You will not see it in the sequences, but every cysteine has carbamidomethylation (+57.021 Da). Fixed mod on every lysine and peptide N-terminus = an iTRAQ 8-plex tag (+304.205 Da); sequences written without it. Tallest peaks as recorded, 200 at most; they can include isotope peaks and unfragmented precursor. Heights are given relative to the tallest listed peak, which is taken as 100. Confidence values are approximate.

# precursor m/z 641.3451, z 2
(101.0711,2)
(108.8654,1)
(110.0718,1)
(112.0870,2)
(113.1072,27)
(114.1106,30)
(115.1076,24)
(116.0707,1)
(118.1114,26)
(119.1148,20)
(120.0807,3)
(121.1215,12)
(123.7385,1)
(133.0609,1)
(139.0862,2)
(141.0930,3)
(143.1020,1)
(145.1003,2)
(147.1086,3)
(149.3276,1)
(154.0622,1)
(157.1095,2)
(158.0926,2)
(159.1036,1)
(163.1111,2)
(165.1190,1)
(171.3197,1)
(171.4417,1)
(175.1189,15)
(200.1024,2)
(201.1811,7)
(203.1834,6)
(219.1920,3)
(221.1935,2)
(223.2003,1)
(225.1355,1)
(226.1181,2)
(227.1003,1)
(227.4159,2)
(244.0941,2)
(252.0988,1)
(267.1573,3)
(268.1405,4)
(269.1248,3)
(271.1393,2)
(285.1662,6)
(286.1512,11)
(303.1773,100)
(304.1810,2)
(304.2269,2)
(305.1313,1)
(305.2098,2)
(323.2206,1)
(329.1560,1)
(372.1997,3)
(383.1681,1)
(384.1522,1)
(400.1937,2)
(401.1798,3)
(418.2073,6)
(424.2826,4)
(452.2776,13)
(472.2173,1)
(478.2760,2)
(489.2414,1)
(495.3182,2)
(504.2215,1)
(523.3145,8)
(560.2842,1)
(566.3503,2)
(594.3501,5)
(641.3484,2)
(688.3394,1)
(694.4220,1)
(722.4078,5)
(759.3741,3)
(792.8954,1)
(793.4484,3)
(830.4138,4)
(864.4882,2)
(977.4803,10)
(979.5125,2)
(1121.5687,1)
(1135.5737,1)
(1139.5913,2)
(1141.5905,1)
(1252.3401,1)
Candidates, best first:
#1 FAAQAAN[Deamidated]QR (near certain)
Elemental formula: C48[13C]7H88N17[15N]O17 | Theoretical neutral mass: 1280.6780 Da | Matched intensity: 79% | Bond coverage: 8 of 8 | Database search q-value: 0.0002 | Measured neutral mass: 1280.676 Da
Fragment annotation: 175.1189 -> y(1); 303.1773 -> y(2); 418.2073 -> y(3); 489.2414 -> y(4); 560.2842 -> y(5); 688.3394 -> y(6); 759.3741 -> y(7); 830.4138 -> y(8); 452.2776 -> b(1); 523.3145 -> b(2); 594.3501 -> b(3); 722.4078 -> b(4); 793.4484 -> b(5); 864.4882 -> b(6); 979.5125 -> b(7); 157.1095 -> y(1)-H2O; 158.0926 -> y(1)-NH3; 285.1662 -> y(2)-H2O; 286.1512 -> y(2)-NH3; 400.1937 -> y(3)-H2O; 401.1798 -> y(3)-NH3; 472.2173 -> y(4)-NH3; 424.2826 -> a(1); 495.3182 -> a(2); 566.3503 -> a(3); 694.4220 -> a(4); 641.3484 -> precursor 2+; 200.1024 -> internal AQ; 244.0941 -> internal N[Deamidated]Q; 271.1393 -> internal AAQ; 101.0711 -> Imm-Q; 112.0870 -> Imm-R-NH3; 305.2098 -> whole tag; 113.1072 -> tag reporter; 114.1106 -> tag reporter; 115.1076 -> tag reporter; 118.1114 -> tag reporter; 119.1148 -> tag reporter; 121.1215 -> tag reporter; 304.1810 -> y(2) M+1

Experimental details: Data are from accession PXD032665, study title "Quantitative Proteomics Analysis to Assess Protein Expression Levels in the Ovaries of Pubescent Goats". The analysed material came from Capra hircus. Sample conditions: strain: Anhui white goat; material: ovary; itraq mix: prepubertal and pubertal ovaries. The protein sample was treated with trypsin for digestion. Mass spectrometer used: Q Exactive HF.